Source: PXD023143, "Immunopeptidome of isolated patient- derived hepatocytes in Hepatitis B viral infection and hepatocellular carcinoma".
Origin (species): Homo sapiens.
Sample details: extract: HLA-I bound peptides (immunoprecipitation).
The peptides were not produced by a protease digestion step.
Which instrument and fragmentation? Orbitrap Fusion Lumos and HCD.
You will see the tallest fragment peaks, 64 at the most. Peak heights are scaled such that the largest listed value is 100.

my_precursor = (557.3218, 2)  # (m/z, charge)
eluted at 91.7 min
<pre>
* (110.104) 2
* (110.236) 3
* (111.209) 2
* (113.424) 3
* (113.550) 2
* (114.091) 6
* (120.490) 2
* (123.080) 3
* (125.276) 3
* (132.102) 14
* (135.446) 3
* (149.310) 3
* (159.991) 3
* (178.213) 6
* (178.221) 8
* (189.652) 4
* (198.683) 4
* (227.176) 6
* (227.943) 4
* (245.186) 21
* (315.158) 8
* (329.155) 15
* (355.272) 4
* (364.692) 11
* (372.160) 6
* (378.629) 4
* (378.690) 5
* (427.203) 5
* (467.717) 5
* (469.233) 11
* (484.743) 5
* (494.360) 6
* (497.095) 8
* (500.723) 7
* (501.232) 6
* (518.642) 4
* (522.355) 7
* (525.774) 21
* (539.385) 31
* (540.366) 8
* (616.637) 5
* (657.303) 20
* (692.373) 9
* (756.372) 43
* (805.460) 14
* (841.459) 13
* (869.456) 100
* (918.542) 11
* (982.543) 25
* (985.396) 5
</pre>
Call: [Gln->pyro-Glu]-QLM[Oxidation]REVLLL
Conf.: 99%
Mods: cyclisation to pyroglutamate on the N-terminus and oxidation on M3
Theoretical neutral mass: 1112.6264 Da
Matched intensity: 58%
Organism: Homo sapiens
Measured neutral mass: 1112.629 Da
Ion assignments:
<pre>
* (110.104) 2 none
* (110.236) 3 none
* (111.209) 2 none
* (113.424) 3 none
* (113.550) 2 none
* (114.091) 6 y1-H2O
* (120.490) 2 none
* (123.080) 3 none
* (125.276) 3 none
* (132.102) 14 y1
* (135.446) 3 none
* (149.310) 3 none
* (159.991) 3 none
* (178.213) 6 none
* (178.221) 8 none
* (189.652) 4 none
* (198.683) 4 none
* (227.176) 6 y2-H2O
* (227.943) 4 none
* (245.186) 21 y2
* (315.158) 8 none
* (329.155) 15 b5(2+)
* (355.272) 4 none
* (364.692) 11 none
* (372.160) 6 b3
* (378.629) 4 none
* (378.690) 5 b6(2+)
* (427.203) 5 none
* (467.717) 5 none
* (469.233) 11 none
* (484.743) 5 none
* (494.360) 6 none
* (497.095) 8 none
* (500.723) 7 none
* (501.232) 6 none
* (518.642) 4 none
* (522.355) 7 none
* (525.774) 21 none
* (539.385) 31 none
* (540.366) 8 none
* (616.637) 5 none
* (657.303) 20 b5
* (692.373) 9 b6-CH4SO
* (756.372) 43 b6
* (805.460) 14 b7-CH4SO
* (841.459) 13 a7
* (869.456) 100 b7
* (918.542) 11 b8-CH4SO
* (982.543) 25 b8
* (985.396) 5 none
</pre>